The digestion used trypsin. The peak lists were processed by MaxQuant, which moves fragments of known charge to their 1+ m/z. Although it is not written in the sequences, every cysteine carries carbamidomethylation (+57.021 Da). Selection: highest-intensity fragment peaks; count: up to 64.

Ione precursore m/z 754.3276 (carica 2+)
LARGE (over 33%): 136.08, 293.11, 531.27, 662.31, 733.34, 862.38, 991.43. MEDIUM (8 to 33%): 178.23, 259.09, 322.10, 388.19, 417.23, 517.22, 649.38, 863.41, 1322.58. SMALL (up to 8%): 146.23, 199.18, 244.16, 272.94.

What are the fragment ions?
imm(Y)	136.08
EE internal	259.09
YE internal	293.11
b3	388.19
y3	417.23
b4	517.22
y4	531.27
y5	662.31
y6	733.34
y7	862.38
y8	991.43

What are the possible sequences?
{"(-17.03)-QLYEEEAMNNQR": "99%"}

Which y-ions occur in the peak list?
y3, y4, y5, y6, y7 and y8.